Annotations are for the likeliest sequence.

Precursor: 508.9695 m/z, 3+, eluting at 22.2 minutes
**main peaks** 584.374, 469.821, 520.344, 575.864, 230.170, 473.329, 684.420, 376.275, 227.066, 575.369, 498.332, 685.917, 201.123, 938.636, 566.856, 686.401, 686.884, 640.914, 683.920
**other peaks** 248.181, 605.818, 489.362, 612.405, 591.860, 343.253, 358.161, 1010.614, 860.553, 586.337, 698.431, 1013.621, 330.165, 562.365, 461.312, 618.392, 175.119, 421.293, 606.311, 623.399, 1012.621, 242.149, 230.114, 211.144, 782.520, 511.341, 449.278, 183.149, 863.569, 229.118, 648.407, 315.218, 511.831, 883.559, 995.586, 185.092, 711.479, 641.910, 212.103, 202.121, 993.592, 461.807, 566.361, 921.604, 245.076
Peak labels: y1 at 376.275, y2 at 473.329, y3 2+ at 315.218, y5 2+ at 421.293, y6 at 938.636, y6 2+ at 469.821, y7 2+ at 520.344, y8 2+ at 584.374, y9 2+ at 640.914, y10 2+ at 698.431, b2 at 245.076, b3 at 358.161, y3-NH3 at 612.405, y4-NH3 at 711.479, y6-NH3 at 921.604, y6-NH3 2+ at 461.312, y7-H2O 2+ at 511.341, y7-NH3 2+ at 511.831, y8-H2O 2+ at 575.369, y8-NH3 2+ at 575.864, b2-H2O at 227.066, a3 at 330.165, internal PL-CO at 183.149, internal DL-CO at 201.123, internal PL at 211.144, internal QT-H2O at 212.103, internal DL at 229.118, internal QT at 230.114, internal LQ at 242.149, intact tag at 230.170
Shortlist:
1. [+42.0106]-SDLQTPLVRPK[+229.1629], 99%
Precursor error: -0.5 ppm | Share of listed intensity explained: 66% | Bond coverage: 9 of 10 | Source protein: Delta(24)-sterol reductase (DIM, Q39085) | Protein positions: 2-12 | Taxon: Arabidopsis thaliana

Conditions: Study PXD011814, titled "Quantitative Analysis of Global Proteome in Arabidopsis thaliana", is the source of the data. Organism(s): Arabidopsis thaliana. The sample: material: seedling. The proteins underwent trypsin digestion. Acquisition: HCD on Q Exactive.